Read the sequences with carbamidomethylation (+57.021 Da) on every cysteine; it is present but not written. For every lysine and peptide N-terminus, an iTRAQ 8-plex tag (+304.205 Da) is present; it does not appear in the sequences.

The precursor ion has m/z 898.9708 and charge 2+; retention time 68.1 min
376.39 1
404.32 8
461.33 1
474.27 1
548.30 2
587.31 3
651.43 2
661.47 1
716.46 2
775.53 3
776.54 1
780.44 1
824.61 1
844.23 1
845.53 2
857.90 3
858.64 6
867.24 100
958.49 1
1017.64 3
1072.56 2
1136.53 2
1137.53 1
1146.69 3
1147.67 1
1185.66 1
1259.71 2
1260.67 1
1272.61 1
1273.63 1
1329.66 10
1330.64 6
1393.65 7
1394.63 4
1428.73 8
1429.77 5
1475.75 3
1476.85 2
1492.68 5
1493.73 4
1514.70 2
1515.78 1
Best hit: VGSLNLEELSEM(ox)R (99%)
PTMs: oxidation on M12
Chemical formula: C68[13C]7H129N20[15N]O27S
Share of listed intensity explained: 27%
Bonds covered: 8 of 12
Protein: Protein OS-9 (Os9, Q5RKH6)
Position in protein: 28-40
Precursor neutral mass: 1795.927 Da
Termini: one end was not made by the enzyme
Residues whose order the peaks leave open: S3-L4, L6-E7, S10-E11, M12-R13
Interpreted peaks: 1136.53 y9, 1393.65 y12, 404.32 b1, 461.33 b2, 661.47 b4, 775.53 b5, 1017.64 b7, 1146.69 b8, 1259.71 b9, 1475.75 b11, 1329.66 b10-NH3, 776.54 b5 iso1, 1137.53 y9 iso1, 1147.67 b8 iso1, 1260.67 b9 iso1, 1330.64 b10-NH3 iso1, 1394.63 y12 iso1, 1476.85 b11 iso1

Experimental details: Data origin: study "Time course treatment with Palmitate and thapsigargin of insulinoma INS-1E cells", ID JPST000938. The sample is from Rattus rattus. Sample details: material: INS-1E insulinoma cells; strain: INS-1E. The proteins underwent trypsin digestion. Acquired on LTQ Orbitrap Velos with CID. MS2 resolution: low (0.5 m/z tolerance).